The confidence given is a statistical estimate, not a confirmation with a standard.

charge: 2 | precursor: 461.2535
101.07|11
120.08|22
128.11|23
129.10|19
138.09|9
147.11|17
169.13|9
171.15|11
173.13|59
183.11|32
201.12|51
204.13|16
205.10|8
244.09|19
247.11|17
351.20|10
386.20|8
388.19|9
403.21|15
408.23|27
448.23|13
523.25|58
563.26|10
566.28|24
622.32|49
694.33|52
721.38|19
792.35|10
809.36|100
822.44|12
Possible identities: {"VTVVN(deam)GFGK": "99%"}
Modified residues: deamidation on N5
Molecular formula: C42H68N10O13
Intensity explained: 56%
Bond coverage: 8 of 8
Source protein: Dihydrolipoyl dehydrogenase (lpdA, A0A191W1L6)
Measured neutral mass: 920.492 Da
Order not fixed by the main ion series: none
Annotated peaks:
173.13 → a2
523.25 → y5
201.12 → b2
622.32 → y6
183.11 → b2-H2O
408.23 → y4
120.08 → immonium F
721.38 → y7
129.10 → y1-H2O
147.11 → y1
204.13 → y2
403.21 → y8-NH3++
822.44 → y8
351.20 → y3
205.10 → GF internal

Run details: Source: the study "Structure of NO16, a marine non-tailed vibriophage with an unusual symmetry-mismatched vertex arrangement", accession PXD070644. Organisms in this study: Vibrio anguillarum and Elsinorevirus NO16. The study solves the cryo-EM structure of the non-tailed marine vibriophage NO16 and uses proteomics to identify the proteins in the virion. One run is the whole purified virion preparation. The other is a 60 kDa SDS-PAGE band excised to identify contaminants of the purification. Conditions of this sample: strain: NO16; material: purified virions; extract: S-Trap trypsin digestion; genome: MH730557. The sample was digested using trypsin. MS instrument: Orbitrap Exploris 240 | fragmentation: HCD.